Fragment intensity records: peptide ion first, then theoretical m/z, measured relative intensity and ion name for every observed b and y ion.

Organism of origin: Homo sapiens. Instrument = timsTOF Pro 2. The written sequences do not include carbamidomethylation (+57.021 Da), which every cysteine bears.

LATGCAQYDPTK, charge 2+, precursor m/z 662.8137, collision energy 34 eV
(286.176, 68) (b3)
(343.198, 63) (b4)
(345.213, 93) (y3)
(460.240, 86) (y4)
(503.228, 77) (b5)
(574.265, 74) (b6)
(623.304, 53) (y5)
(751.362, 66) (y6)
(822.399, 100) (y7)
(865.387, 65) (b8)
(980.414, 61) (b9)
(982.430, 52) (y8)
(1039.451, 50) (y9)
(1140.499, 93) (y10)
(1178.515, 83) (b11)
(1211.536, 64) (y11)

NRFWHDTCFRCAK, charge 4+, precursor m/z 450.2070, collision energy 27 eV
(271.151, 88) (b2)
(341.179, 34) (y5(2+))
(371.183, 97) (b5(2+))
(378.181, 40) (y3)
(418.220, 50) (b3)
(421.194, 72) (y6(2+))
(428.696, 63) (b6(2+))
(471.718, 91) (y7(2+))
(479.220, 69) (b7(2+))
(529.231, 79) (y8(2+))
(559.235, 37) (b8(2+))
(597.761, 100) (y9(2+))
(604.299, 54) (b4)
(632.769, 70) (b9(2+))
(681.350, 60) (y5)
(710.820, 57) (b10(2+))
(741.358, 94) (b5)
(826.354, 39) (b12(2+))
(841.381, 85) (y6)
(842.385, 44) (y12(2+))
(942.428, 36) (y7)
(1057.455, 26) (y8)

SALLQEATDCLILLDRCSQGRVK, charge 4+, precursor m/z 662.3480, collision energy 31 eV
(272.160, 41) (b3)
(294.185, 32) (y5(2+))
(385.245, 25) (b4)
(459.304, 23) (y4)
(495.767, 27) (y8(2+))
(513.303, 18) (b5)
(553.280, 26) (y9(2+))
(587.362, 9) (y5)
(609.822, 19) (y10(2+))
(642.346, 40) (b6)
(666.364, 100) (y11(2+))
(674.394, 34) (y6)
(713.383, 14) (b7)
(722.906, 65) (y12(2+))
(779.448, 19) (y13(2+))
(814.430, 43) (b8)
(859.464, 43) (y14(2+))
(916.977, 32) (y15(2+))
(929.457, 22) (b9)
(967.501, 21) (y16(2+))
(1003.020, 25) (y17(2+))
(1067.541, 30) (y18(2+))
(1089.488, 33) (b10)
(1094.541, 17) (b19(2+))
(1123.051, 30) (b20(2+))
(1131.570, 19) (y19(2+))
(1202.572, 20) (b11)
(1315.656, 15) (b12)

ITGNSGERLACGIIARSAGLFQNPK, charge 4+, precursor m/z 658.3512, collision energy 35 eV
(215.139, 99) (b2)
(244.166, 94) (y2)
(358.208, 76) (y3)
(594.828, 87) (y11(2+))
(633.336, 25) (y5)
(659.299, 96) (b7)
(707.912, 53) (y13(2+))
(736.423, 67) (y14(2+))
(757.393, 65) (b15(2+))
(803.441, 16) (y7)
(816.438, 48) (y15(2+))
(851.956, 39) (y16(2+))
(874.478, 81) (y8)
(961.510, 100) (y9)
(1073.065, 56) (b21(2+))
(1180.119, 78) (y22(2+))
(1216.574, 36) (b12)

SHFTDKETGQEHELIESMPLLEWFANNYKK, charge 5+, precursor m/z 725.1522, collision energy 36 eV
(438.271, 80) (y3)
(666.357, 45) (y5)
(737.394, 100) (y6)
(761.906, 93) (y12(2+))
(763.829, 61) (b13(2+))
(820.371, 62) (b14(2+))
(870.943, 33) (y14(2+))
(884.462, 48) (y7)
(941.434, 51) (b16(2+))
(1048.548, 33) (y17(2+))
(1050.471, 65) (b18(2+))
(1070.542, 44) (y8)

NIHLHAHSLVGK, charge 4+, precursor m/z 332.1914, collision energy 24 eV
(303.203, 44) (y3)
(416.287, 100) (y4)
(424.741, 81) (y8(2+))
(503.319, 57) (y5)
(615.336, 43) (b5)
(640.378, 49) (y6)
(686.373, 26) (b6)
(711.415, 39) (y7)
(961.558, 26) (y9)

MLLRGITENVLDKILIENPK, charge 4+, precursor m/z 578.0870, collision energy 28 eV
(245.132, 73) (b2)
(357.213, 89) (y6(2+))
(358.216, 96) (b3)
(487.251, 74) (y4)
(514.317, 50) (b4)
(535.316, 82) (y9(2+))
(571.338, 74) (b5)
(591.858, 100) (y10(2+))
(600.335, 96) (y5)
(641.392, 92) (y11(2+))
(684.423, 75) (b6)
(698.414, 54) (y12(2+))
(713.419, 86) (y6)
(762.935, 80) (y13(2+))
(785.470, 61) (b7)
(798.961, 53) (b14(2+))
(813.459, 97) (y14(2+))
(826.503, 49) (y7)
(855.503, 68) (b15(2+))
(898.512, 93) (y16(2+))
(914.513, 47) (b8)
(954.598, 87) (y8)
(1028.556, 56) (b9)
(1069.625, 25) (y9)
(1127.624, 39) (b10)

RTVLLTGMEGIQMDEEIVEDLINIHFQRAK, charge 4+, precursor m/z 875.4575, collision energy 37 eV
(357.224, 30) (b3)
(374.251, 22) (y3)
(436.755, 51) (b8(2+))
(470.309, 34) (b4)
(501.276, 100) (b9(2+))
(502.310, 39) (y4)
(507.286, 78) (y8(2+))
(529.787, 53) (b10(2+))
(563.828, 94) (y9(2+))
(583.393, 64) (b5)
(586.329, 71) (b11(2+))
(649.378, 50) (y5)
(650.358, 58) (b12(2+))
(684.440, 35) (b6)
(715.878, 74) (b13(2+))
(741.462, 90) (b7)
(742.404, 40) (y12(2+))
(773.392, 48) (b14(2+))
(786.437, 58) (y6)
(791.939, 8) (y13(2+))
(837.913, 47) (b15(2+))
(848.481, 63) (y14(2+))
(872.502, 45) (b8)
(899.521, 43) (y7)
(902.434, 72) (b16(2+))
(913.002, 73) (y15(2+))
(958.976, 58) (b17(2+))
(977.523, 36) (y16(2+))
(1001.545, 33) (b9)
(1008.511, 29) (b18(2+))
(1035.037, 36) (y17(2+))
(1058.566, 57) (b10)
(1073.032, 36) (b19(2+))
(1100.557, 58) (y18(2+))
(1130.545, 39) (b20(2+))
(1164.586, 99) (y19(2+))
(1171.650, 29) (b11)
(1221.128, 50) (y20(2+))
(1243.630, 61) (b22(2+))
(1249.639, 52) (y21(2+))
(1299.709, 58) (b12)
(1314.160, 45) (y22(2+))

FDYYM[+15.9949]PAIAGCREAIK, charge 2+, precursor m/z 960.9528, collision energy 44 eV
(331.234, 95) (y3)
(426.166, 74) (b3)
(589.229, 62) (b4)
(736.265, 66) (b5)
(776.408, 43) (y6)
(833.430, 63) (y7)
(904.467, 48) (y8)
(1017.439, 30) (b8)
(1088.476, 100) (b9)
(1185.641, 64) (y11)

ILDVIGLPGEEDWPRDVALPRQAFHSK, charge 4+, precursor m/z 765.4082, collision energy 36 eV
(342.202, 53) (b3)
(441.271, 94) (b4)
(554.355, 69) (b5)
(611.376, 48) (b6)
(627.359, 50) (y11(2+))
(724.460, 20) (b7)
(821.513, 32) (b8)
(873.469, 72) (y7)
(904.489, 48) (y15(2+))
(952.991, 88) (b17(2+))
(962.003, 42) (y16(2+))
(1091.045, 15) (y18(2+))
(1168.083, 100) (y20(2+))
(1309.677, 61) (y23(2+))
(1534.779, 6) (b14)

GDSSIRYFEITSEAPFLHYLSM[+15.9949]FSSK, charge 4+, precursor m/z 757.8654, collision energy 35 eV
(260.088, 52) (b3)
(528.243, 62) (b9(2+))
(558.263, 69) (y9(2+))
(635.309, 39) (b11(2+))
(678.825, 36) (b12(2+))
(702.313, 32) (y6)
(736.866, 52) (y12(2+))
(772.384, 58) (y13(2+))
(779.368, 31) (b7)
(815.397, 35) (y7)
(836.906, 37) (y14(2+))
(880.422, 99) (y15(2+))
(926.437, 24) (b8)
(930.945, 56) (y16(2+))
(978.460, 45) (y8)
(987.487, 50) (y17(2+))
(1055.479, 100) (b9)
(1115.519, 9) (y9)
(1168.563, 29) (b10)
(1228.603, 26) (y10)
(1269.611, 30) (b11)
(1472.724, 25) (y12)

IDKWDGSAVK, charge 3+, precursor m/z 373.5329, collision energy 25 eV
(246.181, 88) (y2)
(317.218, 48) (y3)
(404.250, 40) (y4)
(445.740, 61) (y8(2+))
(461.272, 62) (y5)
(503.254, 63) (y9(2+))
(576.299, 91) (y6)
(762.378, 100) (y7)
(890.473, 18) (y8)